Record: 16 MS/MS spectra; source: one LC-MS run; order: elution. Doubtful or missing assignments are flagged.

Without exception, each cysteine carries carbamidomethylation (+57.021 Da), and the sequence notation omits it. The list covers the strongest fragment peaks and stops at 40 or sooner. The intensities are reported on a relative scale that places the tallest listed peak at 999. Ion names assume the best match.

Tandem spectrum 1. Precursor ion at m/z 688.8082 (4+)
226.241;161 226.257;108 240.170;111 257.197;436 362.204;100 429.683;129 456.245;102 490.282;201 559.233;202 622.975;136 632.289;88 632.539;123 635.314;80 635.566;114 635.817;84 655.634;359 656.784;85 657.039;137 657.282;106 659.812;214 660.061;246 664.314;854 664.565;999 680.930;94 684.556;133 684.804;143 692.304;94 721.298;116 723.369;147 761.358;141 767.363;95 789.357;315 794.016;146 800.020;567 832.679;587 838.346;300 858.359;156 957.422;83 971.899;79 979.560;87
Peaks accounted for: b(2)-17 at 240.17; b(2) at 257.20; y(3) at 362.20; y(7)(2+) at 429.68; KPTE internal at 456.25; b(9)-98(2+) at 490.28; y(14)(3+) at 559.23; b(16)(3+) at 632.29; y(22)(4+) at 656.78; y(22)(4+) M+1 at 657.04; p-98(4+) at 664.31; p-98(4+) M+1 at 664.57; y(17)(3+) at 680.93; p-17(4+) at 684.56; p-17(4+) M+1 at 684.80; y(12)-98(2+) at 692.30; y(6) at 721.30; y(14)-98(2+) at 789.36; y(21)(3+) at 832.68; y(14)(2+) at 838.35; y(7) at 858.36; y(8) at 957.42; y(17)-98(2+) at 971.90; b(9)-98 at 979.56
Match: KKPTEKPST[Phospho]PPS[Phospho]EEVVHDEDSQK
ID confidence: low, 55%
Lower-ranked matches: KKPTEKPS[Phospho]TPPS[Phospho]EEVVHDEDSQK - very low, 25%; KKPT[Phospho]EKPSTPPS[Phospho]EEVVHDEDSQK - very low, 5%
Measured neutral mass: 2751.204 Da

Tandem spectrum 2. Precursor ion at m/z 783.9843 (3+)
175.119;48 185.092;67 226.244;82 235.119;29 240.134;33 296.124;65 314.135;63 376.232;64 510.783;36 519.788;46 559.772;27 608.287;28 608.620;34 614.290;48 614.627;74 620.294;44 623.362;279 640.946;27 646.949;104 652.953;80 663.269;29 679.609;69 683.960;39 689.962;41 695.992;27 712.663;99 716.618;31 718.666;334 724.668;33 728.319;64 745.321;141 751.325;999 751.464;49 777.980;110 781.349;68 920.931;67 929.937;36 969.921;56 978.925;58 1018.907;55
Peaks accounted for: y(1) at 175.12; b(2) at 185.09; PH internal at 235.12; b(3)-18 at 296.12; b(3) at 314.14; y(6)(2+) at 376.23; y(9)-98(2+) at 510.78; y(9)(2+) at 559.77; y(5) at 623.36; b(6) at 663.27; y(17)(3+) at 679.61; p-98(3+) at 751.33; p-18(3+) at 777.98; y(17)-98(2+) at 969.92; y(17)(2+) at 1018.91
Match: SPEPHDS[Phospho]SEADS[Phospho]AEKPTHIR
ID confidence: low, 45%
Lower-ranked matches: SPEPHDSS[Phospho]EADS[Phospho]AEKPTHIR - low, 40%
Measured neutral mass: 2348.931 Da

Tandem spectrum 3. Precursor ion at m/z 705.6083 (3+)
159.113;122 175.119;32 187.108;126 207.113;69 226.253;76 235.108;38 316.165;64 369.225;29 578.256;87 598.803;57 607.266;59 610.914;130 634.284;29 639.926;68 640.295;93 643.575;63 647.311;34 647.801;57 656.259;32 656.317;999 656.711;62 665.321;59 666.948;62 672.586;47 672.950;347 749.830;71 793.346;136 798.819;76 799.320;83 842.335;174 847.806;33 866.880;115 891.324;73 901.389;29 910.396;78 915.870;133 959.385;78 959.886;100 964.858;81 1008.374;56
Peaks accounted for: a(2) at 159.11; y(1) at 175.12; b(2) at 187.11; b(3)-18 at 316.17; y(17)(3+) at 643.58; y(12)-98(2+) at 656.26; y(18)(3+) at 672.59; p-98(3+) at 672.95; y(15)-98(2+) at 798.82; y(15)-98(2+) M+1 at 799.32; y(16)-98(2+) at 842.34; y(15)(2+) at 847.81; y(16)(2+) at 891.32; y(17)-98(2+) at 915.87; y(18)-98(2+) at 959.39; y(18)-98(2+) M+1 at 959.89; y(17)(2+) at 964.86; y(18)(2+) at 1008.37
Match: VSFSGDLNHSGSHS[Phospho]GS[Phospho]HSR
ID confidence: very low, 15%
Lower-ranked matches: VSFSGDLNHSGS[Phospho]HS[Phospho]GSHSR - very low, 10%; VSFSGDLNHSGS[Phospho]HSGS[Phospho]HSR - very low, 10%; VSFSGDLNHSGSHS[Phospho]GSHS[Phospho]R - very low, 10%
Measured neutral mass: 2113.803 Da

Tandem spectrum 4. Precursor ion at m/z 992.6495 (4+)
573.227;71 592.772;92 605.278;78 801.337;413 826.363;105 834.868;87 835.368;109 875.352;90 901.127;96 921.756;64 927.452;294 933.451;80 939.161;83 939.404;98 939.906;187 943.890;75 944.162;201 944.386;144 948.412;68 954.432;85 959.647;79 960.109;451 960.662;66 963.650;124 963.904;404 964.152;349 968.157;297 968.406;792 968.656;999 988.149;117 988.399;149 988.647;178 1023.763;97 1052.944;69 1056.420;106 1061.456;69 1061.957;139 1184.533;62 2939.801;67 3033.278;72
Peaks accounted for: b(5) at 573.23; y(13)(2+) at 592.77; b(7) at 801.34; y(19)-17(2+) at 826.36; y(19)(2+) at 834.87; y(19)(2+) M+1 at 835.37; p-98(4+) at 968.16; p-98(4+) M+1 at 968.41; p-98(4+) M+2 at 968.66; p-18(4+) at 988.15; p-17(4+) at 988.40; p-17(4+) M+1 at 988.65; y(32)(3+) at 1056.42; y(13) at 1184.53
Match: DRDADIDPNEHS[Phospho]SAGKDQST[Phospho]PGSGGESGGGGGGDNHITR
ID confidence: very low, 10%
Lower-ranked matches: DRDADIDPNEHSS[Phospho]AGKDQST[Phospho]PGSGGESGGGGGGDNHITR - very low, 10%; DRDADIDPNEHSSAGKDQS[Phospho]T[Phospho]PGSGGESGGGGGGDNHITR - very low, 10%; DRDADIDPNEHS[Phospho]SAGKDQS[Phospho]TPGSGGESGGGGGGDNHITR - very low, 5%
Measured neutral mass: 3966.569 Da

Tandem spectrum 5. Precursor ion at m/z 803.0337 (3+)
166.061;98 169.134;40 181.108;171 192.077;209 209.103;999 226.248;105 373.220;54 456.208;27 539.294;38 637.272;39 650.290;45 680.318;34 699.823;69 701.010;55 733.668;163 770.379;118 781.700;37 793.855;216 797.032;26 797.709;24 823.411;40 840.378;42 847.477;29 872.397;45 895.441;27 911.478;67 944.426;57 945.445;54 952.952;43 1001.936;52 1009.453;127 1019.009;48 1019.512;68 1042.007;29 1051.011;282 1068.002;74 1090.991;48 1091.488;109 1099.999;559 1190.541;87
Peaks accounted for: a(2) at 181.11; b(2) at 209.10; y(3) at 373.22; PVDGS internal at 456.21; y(5)-98 at 539.29; y(5) at 637.27; b(14)(2+) at 650.29; y(12)(2+) at 680.32; b(15)(2+) at 699.82; y(21)(3+) at 733.67; p-98(3+) at 770.38; p-64(3+) at 781.70; p-18(3+) at 797.03; y(16)-98(2+) at 823.41; y(16)(2+) at 872.40; y(18)-98(2+) at 895.44; y(8)-98 at 911.48; y(18)(2+) at 944.43; y(19)-98(2+) at 952.95; y(19)(2+) at 1001.94; y(8) at 1009.45; y(21)-98(2+) at 1051.01; b(22)-98(2+) at 1068.00; y(21)-18(2+) at 1090.99; y(9)-17 at 1091.49; y(21)(2+) at 1100.00
Match: AHPVDGSPATDGGHVPM[Oxidation]KPS[Phospho]PTR
ID confidence: fairly high, 90%
Lower-ranked matches: none
Measured neutral mass: 2406.079 Da

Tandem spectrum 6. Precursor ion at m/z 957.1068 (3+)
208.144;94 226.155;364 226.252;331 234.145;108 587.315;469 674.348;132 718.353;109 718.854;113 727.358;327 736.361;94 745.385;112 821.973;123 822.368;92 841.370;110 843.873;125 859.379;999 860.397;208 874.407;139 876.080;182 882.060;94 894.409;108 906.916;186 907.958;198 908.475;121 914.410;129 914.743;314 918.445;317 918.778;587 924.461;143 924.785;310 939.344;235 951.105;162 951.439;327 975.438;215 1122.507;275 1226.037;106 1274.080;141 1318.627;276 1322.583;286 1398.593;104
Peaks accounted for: b(2)-18 at 208.14; b(2) at 226.16; y(2) at 234.15; y(5) at 587.32; y(6) at 674.35; b(15)-98(2+) at 727.36; y(7) at 745.39; b(17)(2+) at 874.41; y(25)(3+) at 882.06; y(26)(3+) at 914.41; y(26)(3+) M+1 at 914.74; p-18(3+) at 951.11; p-17(3+) at 951.44; y(9) at 975.44; y(10) at 1122.51; y(12) at 1318.63; y(25)(2+) at 1322.58
Match: KPPPPPPHTSSSSSS[Phospho]PVFDDASPQQSK
ID confidence: low, 45%
Lower-ranked matches: KPPPPPPHTSSSS[Phospho]SSPVFDDASPQQSK - very low, 10%; KPPPPPPHTS[Phospho]SSSSSPVFDDASPQQSK - very low, 10%; KPPPPPPHTSSS[Phospho]SSSPVFDDASPQQSK - very low, 5%
Measured neutral mass: 2868.299 Da

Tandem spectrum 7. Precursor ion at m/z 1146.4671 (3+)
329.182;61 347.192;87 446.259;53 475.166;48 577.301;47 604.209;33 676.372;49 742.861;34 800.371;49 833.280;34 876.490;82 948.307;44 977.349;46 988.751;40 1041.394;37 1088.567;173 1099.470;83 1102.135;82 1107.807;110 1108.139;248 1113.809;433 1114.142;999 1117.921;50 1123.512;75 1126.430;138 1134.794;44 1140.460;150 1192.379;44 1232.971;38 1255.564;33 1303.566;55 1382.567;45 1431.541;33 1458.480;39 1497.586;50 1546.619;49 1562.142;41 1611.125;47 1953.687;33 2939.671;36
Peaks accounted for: y(3)-18 at 329.18; y(3) at 347.19; y(4) at 446.26; b(4) at 475.17; y(5) at 577.30; b(5) at 604.21; y(6) at 676.37; y(13)(2+) at 742.86; y(14)(2+) at 800.37; b(7) at 833.28; y(8) at 876.49; b(8) at 948.31; b(16)(2+) at 977.35; b(17)(2+) at 1041.39; y(10) at 1088.57; p-98(3+) at 1113.81; p-98(3+) M+1 at 1114.14; y(19)(2+) at 1123.51; b(19)-98(2+) at 1126.43; p-18(3+) at 1140.46; b(10) at 1192.38; y(11) at 1255.56; b(12) at 1458.48; b(16) at 1953.69
Match: TEEDENDDEDHEHKDDKTS[Phospho]PDSIVMVEAK
ID confidence: high, 99%
Lower-ranked matches: none
Measured neutral mass: 3436.379 Da

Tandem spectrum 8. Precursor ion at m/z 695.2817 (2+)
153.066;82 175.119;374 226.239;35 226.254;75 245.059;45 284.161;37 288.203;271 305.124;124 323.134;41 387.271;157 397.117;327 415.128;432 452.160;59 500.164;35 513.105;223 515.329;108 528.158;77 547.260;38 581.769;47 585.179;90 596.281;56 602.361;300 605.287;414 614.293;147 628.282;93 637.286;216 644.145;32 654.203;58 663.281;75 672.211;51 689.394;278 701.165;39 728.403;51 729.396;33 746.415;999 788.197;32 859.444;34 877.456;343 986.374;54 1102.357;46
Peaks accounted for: y(1) at 175.12; y(2) at 288.20; y(3) at 387.27; b(4)-98 at 415.13; b(4) at 513.11; y(4) at 515.33; y(10)-98(2+) at 547.26; y(5) at 602.36; b(5) at 644.15; p-64(2+) at 663.28; y(6) at 689.39; b(6) at 701.17; y(7)-18 at 728.40; y(7)-17 at 729.40; y(7) at 746.42; b(7) at 788.20; y(8)-18 at 859.44; y(8) at 877.46; b(10) at 1102.36
Match: [Gln->pyro-Glu]-QSS[Phospho]M[Oxidation]MGSSQVIR
ID confidence: fairly high, 90%
Lower-ranked matches: [Gln->pyro-Glu]-QS[Phospho]SM[Oxidation]MGSSQVIR - very low, 5%
Measured neutral mass: 1388.549 Da

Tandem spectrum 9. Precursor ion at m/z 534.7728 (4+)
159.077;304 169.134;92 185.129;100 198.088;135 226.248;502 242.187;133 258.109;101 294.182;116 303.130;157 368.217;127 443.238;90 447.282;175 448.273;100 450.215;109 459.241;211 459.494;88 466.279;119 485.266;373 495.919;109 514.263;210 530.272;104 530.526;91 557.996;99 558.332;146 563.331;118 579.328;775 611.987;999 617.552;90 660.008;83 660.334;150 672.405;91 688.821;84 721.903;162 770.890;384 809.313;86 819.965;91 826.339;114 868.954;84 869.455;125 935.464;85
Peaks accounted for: b(2) at 159.08; b(3)-18 at 198.09; PPV internal at 294.18; b(4) at 303.13; y(8)(2+) at 447.28; y(13)(3+) at 514.26; p-18(4+) at 530.27; p-18(4+) M+1 at 530.53; y(16)(3+) at 611.99; y(18)(3+) at 660.01; y(13)-98(2+) at 721.90; y(13)(2+) at 770.89; y(15)-98(2+) at 819.97; y(15)(2+) at 868.95; y(15)(2+) M+1 at 869.46
Match: ASGSPPVPVM[Oxidation]HS[Phospho]PPRPVTVK
ID confidence: fairly high, 90%
Lower-ranked matches: none
Measured neutral mass: 2135.062 Da

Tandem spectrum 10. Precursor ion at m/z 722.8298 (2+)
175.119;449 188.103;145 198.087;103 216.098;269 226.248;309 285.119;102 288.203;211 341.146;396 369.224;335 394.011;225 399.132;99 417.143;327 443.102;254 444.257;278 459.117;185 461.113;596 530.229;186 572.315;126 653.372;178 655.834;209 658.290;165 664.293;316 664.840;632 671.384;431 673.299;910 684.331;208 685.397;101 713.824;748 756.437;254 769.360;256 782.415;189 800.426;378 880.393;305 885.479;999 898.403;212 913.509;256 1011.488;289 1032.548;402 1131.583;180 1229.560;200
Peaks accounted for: y(1) at 175.12; a(2) at 188.10; b(2)-18 at 198.09; b(2) at 216.10; b(3)-18 at 285.12; y(2) at 288.20; b(4)-17 at 417.14; b(5)-17 at 530.23; b(6)-18 at 658.29; y(6)-98 at 671.38; p-18(2+) at 713.82; y(6) at 769.36; y(7)-98 at 800.43; y(7)-18 at 880.39; y(7) at 898.40; y(8)-98 at 913.51; y(8) at 1011.49; y(10)-98 at 1131.58; y(10) at 1229.56
Match: QSSMLESS[Phospho]QVIR
ID confidence: medium, 80%
Lower-ranked matches: QSSMLES[Phospho]SQVIR - very low, 20%
Measured neutral mass: 1443.645 Da

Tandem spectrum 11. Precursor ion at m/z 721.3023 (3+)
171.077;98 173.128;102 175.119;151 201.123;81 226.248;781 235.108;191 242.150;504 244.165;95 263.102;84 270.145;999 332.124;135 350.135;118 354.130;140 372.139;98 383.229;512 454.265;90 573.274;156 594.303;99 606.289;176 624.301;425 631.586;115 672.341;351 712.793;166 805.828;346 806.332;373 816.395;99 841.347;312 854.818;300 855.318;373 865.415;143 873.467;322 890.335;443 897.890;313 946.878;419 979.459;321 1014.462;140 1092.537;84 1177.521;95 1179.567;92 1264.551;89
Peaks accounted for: b(2) at 171.08; y(1) at 175.12; a(3) at 242.15; b(3) at 270.15; b(4) at 383.23; b(5) at 454.27; y(5) at 573.27; y(17)(3+) at 631.59; y(6) at 672.34; y(13)-98(2+) at 712.79; y(15)-98(2+) at 805.83; y(15)-98(2+) M+1 at 806.33; y(8) at 816.40; y(16)-98(2+) at 841.35; y(15)(2+) at 854.82; y(15)(2+) M+1 at 855.32; y(16)(2+) at 890.34; y(17)-98(2+) at 897.89; y(17)(2+) at 946.88; y(10)-98 at 1014.46; y(11)-98 at 1177.52; y(12)-98 at 1264.55
Match: [Acetyl]-AGVLAGECSYS[Phospho]ESGVSSHSR
ID confidence: fairly high, 85%
Lower-ranked matches: [Acetyl]-AGVLAGECSYSES[Phospho]GVSSHSR - very low, 10%
Measured neutral mass: 2160.885 Da

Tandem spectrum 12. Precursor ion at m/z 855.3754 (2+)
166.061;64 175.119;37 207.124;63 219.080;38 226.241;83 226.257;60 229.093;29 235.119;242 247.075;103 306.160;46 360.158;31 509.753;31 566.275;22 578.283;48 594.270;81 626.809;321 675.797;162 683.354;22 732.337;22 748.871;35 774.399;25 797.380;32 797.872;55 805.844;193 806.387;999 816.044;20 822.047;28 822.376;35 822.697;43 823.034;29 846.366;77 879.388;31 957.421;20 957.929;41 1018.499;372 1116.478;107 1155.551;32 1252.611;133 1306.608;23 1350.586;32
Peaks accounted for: y(1) at 175.12; PH-28 internal at 207.12; a(2) at 219.08; PH internal at 235.12; b(2) at 247.08; y(2) at 306.16; b(3) at 360.16; y(10)-98(2+) at 509.75; a(5) at 566.28; y(11)-98(2+) at 578.28; b(5) at 594.27; y(12)-98(2+) at 626.81; y(12)(2+) at 675.80; y(13)-98(2+) at 683.35; y(13)(2+) at 732.34; y(14)-98(2+) at 748.87; p-98(2+) at 806.39; p-18(2+) at 846.37; y(10)-98 at 1018.50; y(10) at 1116.48; y(11)-98 at 1155.55; y(12)-98 at 1252.61; b(13)-98 at 1306.61; y(12) at 1350.59
Match: DMIPHPTSGSTLS[Phospho]MR
ID confidence: low, 40%
Lower-ranked matches: DMIPHPTSGS[Phospho]TLSMR - very low, 30%; DMIPHPTSGST[Phospho]LSMR - very low, 15%; DMIPHPTS[Phospho]GSTLSMR - very low, 10%
Organism: Arabidopsis thaliana; Measured neutral mass: 1708.736 Da

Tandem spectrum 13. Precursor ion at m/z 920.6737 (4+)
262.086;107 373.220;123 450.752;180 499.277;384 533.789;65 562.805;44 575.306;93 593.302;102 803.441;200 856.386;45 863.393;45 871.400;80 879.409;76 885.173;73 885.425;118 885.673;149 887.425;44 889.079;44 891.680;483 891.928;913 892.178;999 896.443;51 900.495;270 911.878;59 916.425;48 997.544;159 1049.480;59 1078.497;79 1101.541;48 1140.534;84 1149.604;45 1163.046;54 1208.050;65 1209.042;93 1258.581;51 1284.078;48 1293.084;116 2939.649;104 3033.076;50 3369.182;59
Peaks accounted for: b(2) at 262.09; y(3) at 373.22; y(8)(2+) at 450.75; y(9)(2+) at 499.28; y(10)-98(2+) at 533.79; y(5) at 593.30; y(7) at 803.44; y(8) at 900.50; p-17(4+) at 916.43; y(9) at 997.54; b(19)(2+) at 1049.48; y(21)-18(2+) at 1140.53; b(22)(2+) at 1208.05; b(23)(2+) at 1258.58; b(24)-98(2+) at 1293.08
Match: M[Oxidation]NPSEQNHLSVEKPSQTSSGPYTS[Phospho]PPPIGYPTR
ID confidence: fairly high, 90%
Lower-ranked matches: none
Measured neutral mass: 3678.666 Da

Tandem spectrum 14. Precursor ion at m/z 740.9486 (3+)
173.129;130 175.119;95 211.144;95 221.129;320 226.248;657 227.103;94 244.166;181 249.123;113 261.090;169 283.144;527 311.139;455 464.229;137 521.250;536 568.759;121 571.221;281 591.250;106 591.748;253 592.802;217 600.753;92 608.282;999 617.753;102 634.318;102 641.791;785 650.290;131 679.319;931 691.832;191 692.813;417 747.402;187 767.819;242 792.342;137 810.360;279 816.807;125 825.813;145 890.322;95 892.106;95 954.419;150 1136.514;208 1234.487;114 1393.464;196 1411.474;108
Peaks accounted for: y(1) at 175.12; EP internal at 227.10; ME internal at 261.09; a(2) at 283.14; b(2) at 311.14; y(4) at 464.23; y(5) at 521.25; b(4) at 571.22; y(6)-17 at 591.25; y(6) at 608.28; y(7) at 679.32; y(8)-18 at 792.34; y(8) at 810.36; y(16)-18(2+) at 816.81; y(16)(2+) at 825.81; y(10) at 954.42; b(12)-18 at 1393.46; b(12) at 1411.47
Match: FYMEPETSDS[Phospho]GSMASGSMAR
ID confidence: low, 55%
Lower-ranked matches: FYMEPETS[Phospho]DSGSMASGSMAR - very low, 30%; FYMEPET[Phospho]SDSGSMASGSMAR - very low, 10%
Measured neutral mass: 2219.824 Da

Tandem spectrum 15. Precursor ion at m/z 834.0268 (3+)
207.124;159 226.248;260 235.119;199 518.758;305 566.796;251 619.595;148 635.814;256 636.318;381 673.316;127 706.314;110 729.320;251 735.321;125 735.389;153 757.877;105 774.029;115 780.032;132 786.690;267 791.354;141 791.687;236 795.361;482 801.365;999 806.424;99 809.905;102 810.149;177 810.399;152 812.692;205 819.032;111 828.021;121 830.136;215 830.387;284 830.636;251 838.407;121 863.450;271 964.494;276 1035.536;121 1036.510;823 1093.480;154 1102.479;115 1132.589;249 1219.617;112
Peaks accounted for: y(10)(2+) at 518.76; y(12)(2+) at 635.81; y(12)(2+) M+1 at 636.32; y(14)(2+) at 757.88; p-98(3+) at 801.37; p-64(3+) at 812.69; p-18(3+) at 828.02; y(8) at 838.41; y(10) at 1036.51
Match: [Gln->pyro-Glu]-QTTS[Phospho]M[Oxidation]DKDMIPHPTSGSTLSMR
ID confidence: very low, 35%
Lower-ranked matches: [Gln->pyro-Glu]-QT[Phospho]TSM[Oxidation]DKDMIPHPTSGSTLSMR - very low, 15%; [Gln->pyro-Glu]-QTT[Phospho]SM[Oxidation]DKDMIPHPTSGSTLSMR - very low, 10%
Measured neutral mass: 2499.059 Da

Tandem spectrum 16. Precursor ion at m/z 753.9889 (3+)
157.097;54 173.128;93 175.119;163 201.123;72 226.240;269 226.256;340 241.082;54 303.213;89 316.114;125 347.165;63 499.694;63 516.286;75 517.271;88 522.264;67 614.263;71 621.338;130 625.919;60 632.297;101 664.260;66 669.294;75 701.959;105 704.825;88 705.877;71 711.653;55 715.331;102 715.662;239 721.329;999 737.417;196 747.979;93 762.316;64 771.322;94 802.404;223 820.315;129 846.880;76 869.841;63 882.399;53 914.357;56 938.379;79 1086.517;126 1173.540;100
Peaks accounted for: b(2) at 157.10; y(1) at 175.12; y(2) at 303.21; y(8)(2+) at 499.69; y(5)-98 at 516.29; b(5) at 522.26; y(5) at 614.26; b(6) at 621.34; y(16)(3+) at 664.26; y(17)(3+) at 701.96; p-98(3+) at 721.33; p-18(3+) at 747.98; y(13)-98(2+) at 771.32; y(13)(2+) at 820.32; y(14)(2+) at 869.84; y(15)(2+) at 938.38
Match: GVLDHVSEYFDCSHGSS[Phospho]KR
ID confidence: low, 55%
Lower-ranked matches: GVLDHVSEYFDCSHGS[Phospho]SKR - very low, 35%
Measured neutral mass: 2258.945 Da

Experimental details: Sample organism: Arabidopsis thaliana. Phosphopeptides enriched by HAMMOC (hydroxy acid-modified metal oxide chromatography); label-free quantification by data-dependent acquisition on a Q Exactive. Sample details: strain: Col-0; genotype: wild type; material: root; treatment: abscisic acid (ABA); dose: 50 µM; time: 0 min; extract: phosphopeptide enrichment (HAMMOC). Digest: trypsin. Spectra were acquired by HCD fragmentation; the instrument was Q Exactive.